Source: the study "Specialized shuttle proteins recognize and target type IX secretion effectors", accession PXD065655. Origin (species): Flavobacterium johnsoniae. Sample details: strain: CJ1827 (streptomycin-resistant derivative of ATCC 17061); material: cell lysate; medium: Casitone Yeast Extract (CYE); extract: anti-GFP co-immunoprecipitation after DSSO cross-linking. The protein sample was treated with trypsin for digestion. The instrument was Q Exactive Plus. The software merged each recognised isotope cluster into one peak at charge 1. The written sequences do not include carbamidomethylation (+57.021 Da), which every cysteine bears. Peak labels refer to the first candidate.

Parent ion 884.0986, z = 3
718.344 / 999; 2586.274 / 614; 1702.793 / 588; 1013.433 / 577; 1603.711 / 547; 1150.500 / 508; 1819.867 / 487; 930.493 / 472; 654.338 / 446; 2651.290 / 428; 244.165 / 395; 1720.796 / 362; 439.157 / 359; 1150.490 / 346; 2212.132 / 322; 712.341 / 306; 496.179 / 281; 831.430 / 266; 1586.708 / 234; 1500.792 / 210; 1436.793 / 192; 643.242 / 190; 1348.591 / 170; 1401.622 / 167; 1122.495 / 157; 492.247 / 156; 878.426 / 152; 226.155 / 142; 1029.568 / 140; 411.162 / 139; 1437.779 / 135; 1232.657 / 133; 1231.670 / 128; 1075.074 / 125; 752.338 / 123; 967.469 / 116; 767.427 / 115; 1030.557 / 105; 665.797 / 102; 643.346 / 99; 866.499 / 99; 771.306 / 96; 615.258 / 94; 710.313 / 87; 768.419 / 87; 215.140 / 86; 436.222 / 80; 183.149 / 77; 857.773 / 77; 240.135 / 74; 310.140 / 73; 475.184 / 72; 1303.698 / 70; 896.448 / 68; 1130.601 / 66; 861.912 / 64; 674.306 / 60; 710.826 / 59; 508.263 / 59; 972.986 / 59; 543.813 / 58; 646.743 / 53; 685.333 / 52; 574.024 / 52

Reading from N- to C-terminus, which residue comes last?
Lysine, K.

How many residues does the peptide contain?
The peptide is 25 residues long.

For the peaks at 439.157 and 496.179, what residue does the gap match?
The spacing comes out at 57.022. That corresponds to glycine (G), residue mass 57.021.

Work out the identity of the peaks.
226.155 = y2-H2O, 244.165 = y2, 411.162 = a4, 439.157 = b4, 475.184 = internal-PETM(ox), 492.247 = y4, 496.179 = b5, 643.242 = b6, 643.346 = y12-NH3++, 665.797 = b13-H2O++, 710.313 = b14++, 718.344 = y6, 767.427 = y7-CH4SO, 771.306 = b8, 831.430 = y7, 866.499 = y8-CH4SO, 878.426 = prec-NH3+++, 930.493 = y8, 1013.433 = b10, 1029.568 = y9, 1122.495 = a11, 1130.601 = y10, 1150.490 = b11, 1231.670 = y11, 1348.591 = b13, 1401.622 = b14-H2O, 1436.793 = y14-CH4SO, 1500.792 = y14, 1603.711 = b16-H2O, 1702.793 = b17-H2O, 1720.796 = b17, 1819.867 = b18, 2212.132 = y21

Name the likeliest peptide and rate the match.
1. DDAHGFGALEHPTATTVVLPETM(ox)PK | 0.99

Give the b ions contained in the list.
b4, b5, b6, b8, b10, b11, b13, b14, b17 and b18.

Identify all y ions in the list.
y2, y4, y6, y7, y8, y9, y10, y11, y14 and y21.